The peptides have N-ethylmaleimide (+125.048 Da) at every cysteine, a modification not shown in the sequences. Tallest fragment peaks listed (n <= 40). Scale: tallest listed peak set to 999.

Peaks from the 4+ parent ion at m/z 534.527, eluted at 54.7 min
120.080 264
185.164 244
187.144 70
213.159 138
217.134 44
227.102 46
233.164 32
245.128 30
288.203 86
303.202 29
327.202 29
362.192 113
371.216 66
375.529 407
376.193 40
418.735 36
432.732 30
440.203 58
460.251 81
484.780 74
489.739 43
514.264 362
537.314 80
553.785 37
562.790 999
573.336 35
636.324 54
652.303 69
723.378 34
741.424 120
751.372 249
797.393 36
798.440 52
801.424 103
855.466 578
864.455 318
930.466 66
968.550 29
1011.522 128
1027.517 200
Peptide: TLEHNGVLFPPEYTPHGVK - 99%
Molecular formula: C99H147N25O28 | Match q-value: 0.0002 | Measured neutral mass: 2134.079 Da | Order taken from the database: T1-G6, Y13-T14, P15-H16, G17-K19
Annotated peaks: y10++ at 562.790; y10+++ at 375.529; y9++ at 514.264; b8 at 864.455; immonium F at 120.080; b7 at 751.372; int. VL-CO at 185.164; y9 at 1027.517; int. VL at 213.159; b9 at 1011.522; y7 at 801.424; y5 at 537.314; a2 at 187.144; b6 at 652.303; y8 at 930.466; y11++ at 636.324; int. PE at 227.102; int. FP-CO at 217.134; b7++ at 376.193; y10-H2O++ at 553.785; a7 at 723.378; b8++ at 432.732; int. FP at 245.128; y3 at 303.202

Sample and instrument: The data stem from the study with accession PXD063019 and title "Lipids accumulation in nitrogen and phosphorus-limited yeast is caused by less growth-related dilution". Organisms in this study: Yarrowia lipolytica and Rhodotorula toruloides. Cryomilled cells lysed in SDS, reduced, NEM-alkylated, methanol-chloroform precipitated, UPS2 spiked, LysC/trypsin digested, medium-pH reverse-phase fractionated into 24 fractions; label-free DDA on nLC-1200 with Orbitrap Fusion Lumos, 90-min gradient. Recorded for this sample: strain: IFO0880; material: cells; method: label-free data-dependent acquisition, Orbitrap Fusion Lumos. For digestion, trypsin was used. The experiment used HCD for fragmentation.